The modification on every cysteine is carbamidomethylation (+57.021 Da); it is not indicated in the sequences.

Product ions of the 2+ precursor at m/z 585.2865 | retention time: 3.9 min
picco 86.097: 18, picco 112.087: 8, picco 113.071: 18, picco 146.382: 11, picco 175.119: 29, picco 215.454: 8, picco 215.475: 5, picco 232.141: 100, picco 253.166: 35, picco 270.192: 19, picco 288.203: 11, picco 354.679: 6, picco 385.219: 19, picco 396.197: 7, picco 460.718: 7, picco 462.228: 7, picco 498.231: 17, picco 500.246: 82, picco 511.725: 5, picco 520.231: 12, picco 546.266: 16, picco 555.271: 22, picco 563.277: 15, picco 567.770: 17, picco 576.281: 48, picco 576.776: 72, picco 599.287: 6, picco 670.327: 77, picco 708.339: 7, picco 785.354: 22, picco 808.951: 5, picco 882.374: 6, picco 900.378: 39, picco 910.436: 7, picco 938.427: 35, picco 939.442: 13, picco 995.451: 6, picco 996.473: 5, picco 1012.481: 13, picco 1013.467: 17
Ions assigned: 86.097 = immonium L/I, 112.087 = immonium R-NH3, 175.119 = y1, 232.141 = y2, 253.166 = b2-NH3, 270.192 = b2, 354.679 = b6 2+, 385.219 = b3, 396.197 = b7-H2O 2+, 460.718 = b8-H2O 2+, 462.228 = y4, 498.231 = b9 2+, 500.246 = b4, 520.231 = y9-NH3 2+, 576.281 = precursor-H2O 2+, 576.776 = precursor-NH3 2+, 599.287 = y5, 670.327 = y6, 708.339 = b6, 785.354 = y7, 882.374 = y8-H2O, 900.378 = y8, 910.436 = a8, 938.427 = b8, 995.451 = b9
ID: IRDDAHTEGR (prob. 99%)
PTMs: none | Monoisotopic mass: 1168.5585 Da | Share of listed intensity explained: 79% | Backbone bonds with an ion: 7 of 9 | Taxon: Frankia alni | Neutral mass: 1168.558 Da | Stretches of unproven order: I1-R2, T7-E8

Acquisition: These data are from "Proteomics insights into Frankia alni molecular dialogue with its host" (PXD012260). Sample origin: Frankia alni ACN14a. Experimental condition: strain: ACN14a. Digestion: trypsin. Instrument = Q Exactive.